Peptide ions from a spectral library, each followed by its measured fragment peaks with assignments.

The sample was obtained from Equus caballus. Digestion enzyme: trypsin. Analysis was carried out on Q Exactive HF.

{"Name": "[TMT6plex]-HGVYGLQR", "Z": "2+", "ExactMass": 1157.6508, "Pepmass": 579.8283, "msms": {"110.072": [0.18, "imm. H"],"136.076": [0.13, "imm. Y"],"156.123": 0.07,"158.092": [0.08, "y(1)-NH3"],"158.136": 0.06,"159.133": 0.11,"173.150": 0.08,"175.119": [0.38, "y(1)"],"175.156": 0.06,"176.160": 0.12,"188.160": 0.12,"212.939": 0.06,"229.167": 0.12,"230.170": [1.00, "cleaved tag"],"232.140": 0.06,"248.181": 0.33,"269.124": 0.06,"286.151": [0.11, "y(2)-NH3"],"339.234": [0.10, "a(1)"],"367.229": [0.14, "b(1)"],"372.205": [0.09, "b(5)++"],"376.276": 0.13,"424.250": [0.10, "b(2)"],"523.319": [0.16, "b(3)"],"574.413": 0.06,"586.426": 0.09,"636.346": [0.06, "y(5)"],"686.383": [0.06, "b(4)"],"743.404": [0.20, "b(5)"],"792.436": [0.30, "y(7)"],"828.492": [0.07, "a(6)"],"856.487": [0.08, "b(6)"],"929.495": 0.15,"930.668": 0.06,"1000.531": 0.20,"1000.701": 0.11,"1001.533": 0.30,"1001.705": 0.83,"1003.541": 0.23,"1004.714": 0.30}}
Confidence in the match: confident

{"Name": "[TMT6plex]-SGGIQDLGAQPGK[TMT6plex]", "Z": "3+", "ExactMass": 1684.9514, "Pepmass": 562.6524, "msms": {"110.072": 0.04,"175.119": 0.05,"176.159": 0.05,"188.159": 0.04,"201.123": [0.06, "int. DL-CO"],"209.092": 0.07,"213.009": 0.04,"227.066": 0.06,"229.118": [0.04, "int. DL"],"230.170": [0.55, "cleaved tag"],"244.093": [0.13, "int. QD"],"248.181": 0.04,"258.670": 0.04,"265.678": [0.16, "y(3)++"],"271.702": 0.04,"307.694": 0.11,"320.702": 0.07,"336.697": 0.08,"343.254": 0.05,"376.275": [0.29, "y(1)"],"394.211": 0.07,"431.245": [0.26, "b(3)"],"433.297": [0.39, "y(2)"],"441.610": 0.09,"504.334": 0.05,"516.334": [0.13, "a(4)"],"530.350": [1.00, "y(3)"],"544.329": [0.39, "b(4)"],"597.355": 0.05,"614.382": 0.06,"641.382": [0.13, "y(4)-NH3"],"664.109": 0.06,"664.358": 0.06,"664.611": 0.06,"672.387": [0.12, "b(5)"],"725.414": 0.07,"787.414": [0.85, "b(6)"],"900.498": [0.07, "b(7)"],"957.519": [0.14, "b(8)"],"1028.557": [0.05, "b(9)"]}}
Confidence in the match: confident

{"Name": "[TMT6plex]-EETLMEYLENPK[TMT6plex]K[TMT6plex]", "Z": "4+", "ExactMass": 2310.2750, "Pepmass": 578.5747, "msms": {"110.072": 0.12,"120.081": 0.12,"136.076": [0.88, "imm. Y"],"199.108": 0.09,"212.849": 0.12,"213.087": 0.10,"227.102": 0.22,"230.170": [0.44, "cleaved tag"],"248.180": 0.13,"249.160": 0.14,"261.090": [0.16, "int. ME"],"333.692": 0.09,"359.212": [0.08, "b(1)"],"376.275": [0.30, "y(1)"],"415.295": 0.10,"415.797": [0.88, "y(3)++"],"472.818": [0.61, "y(4)++"],"488.255": [0.26, "b(2)"],"527.267": 0.10,"528.334": [0.11, "y(5)-H2O++"],"535.302": 0.15,"536.838": 0.09,"537.339": [0.70, "y(5)++"],"547.340": 0.10,"561.309": [0.08, "a(3)"],"571.292": [0.18, "b(3)-H2O"],"589.303": [0.70, "b(3)"],"593.882": [0.50, "y(6)++"],"617.325": 0.10,"641.341": 0.21,"673.460": 0.10,"674.393": [0.17, "a(4)"],"675.412": [0.33, "y(7)++"],"702.387": [1.00, "b(4)"],"739.934": [0.17, "y(8)++"],"830.587": [0.08, "y(3)"],"833.427": [0.41, "b(5)"],"934.474": [0.09, "a(6)"],"962.470": [0.68, "b(6)"],"1125.534": [0.13, "b(7)"]}}
Confidence in the match: confident

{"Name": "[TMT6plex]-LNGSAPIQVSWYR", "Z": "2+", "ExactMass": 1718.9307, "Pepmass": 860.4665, "msms": {"136.076": [0.12, "imm. Y"],"159.092": [0.23, "imm. W"],"175.119": [0.39, "y(1)"],"176.160": 0.07,"183.149": 0.06,"188.160": 0.08,"230.170": [1.00, "cleaved tag"],"274.119": [0.08, "int. SW"],"315.259": [0.31, "a(1)"],"321.155": [0.19, "y(2)-NH3"],"338.181": [0.07, "y(2)"],"339.202": [0.27, "int. PIQ"],"343.254": [0.31, "b(1)"],"385.224": 0.07,"438.271": [0.07, "int. PIQV"],"457.297": [0.20, "b(2)"],"507.235": [0.07, "y(3)-NH3"],"514.319": [0.09, "b(3)"],"573.356": [0.10, "a(4)"],"601.350": [0.24, "b(4)"],"611.294": [0.09, "y(4)"],"629.418": 0.06,"644.393": [0.14, "a(5)"],"672.388": [0.56, "b(5)"],"851.962": [0.15, "precursor-NH3++"],"882.524": [0.21, "b(7)"],"1010.585": [0.16, "b(8)"],"1048.558": [0.25, "y(8)"],"1109.650": [0.08, "b(9)"],"1119.595": [0.09, "y(9)"],"1196.686": [0.09, "b(10)"],"1206.624": [0.08, "y(10)"],"1263.649": [0.13, "y(11)"],"1360.658": [0.06, "y(12)-NH3"],"1377.691": [0.32, "y(12)"],"1490.768": 0.11,"1545.787": 0.07,"1561.809": 0.19,"1562.807": 0.44,"1564.814": 0.42}}
Confidence in the match: confident

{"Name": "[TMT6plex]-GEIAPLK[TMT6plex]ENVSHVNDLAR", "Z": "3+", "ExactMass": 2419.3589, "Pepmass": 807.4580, "msms": {"110.072": [0.44, "imm. H"],"175.119": [0.69, "y(1)"],"176.160": 0.10,"230.170": [1.00, "cleaved tag"],"248.181": 0.41,"287.191": [0.10, "b(1)"],"359.240": [0.87, "y(3)"],"376.275": 0.12,"388.239": [0.17, "a(2)"],"416.234": [0.53, "b(2)"],"501.323": [0.11, "a(3)"],"529.318": [0.44, "b(3)"],"572.359": [0.10, "a(4)"],"584.378": [0.16, "b(7)++"],"588.309": [0.13, "y(5)"],"600.355": [0.60, "b(4)"],"648.899": [0.19, "b(8)++"],"687.378": [0.13, "y(6)"],"688.050": 0.25,"691.923": 0.10,"694.310": 0.10,"705.921": [0.32, "b(9)++"],"741.457": 0.14,"755.457": [0.19, "b(10)++"],"798.973": [0.29, "b(11)++"],"801.787": [0.22, "precursor-NH3+++"],"824.437": [0.19, "y(7)"],"867.501": [0.12, "b(12)++"],"911.012": [0.36, "y(14)++"],"911.466": [0.21, "y(8)"],"946.531": [0.14, "y(15)++"],"1003.574": 0.12,"1010.539": [0.12, "y(9)"],"1031.571": [0.28, "b(15)++"],"1123.618": 0.18,"1124.590": [0.19, "y(10)"],"1131.623": 0.26,"1132.124": 0.70,"1253.621": [0.16, "y(11)"],"1663.895": 0.10}}
Confidence in the match: confident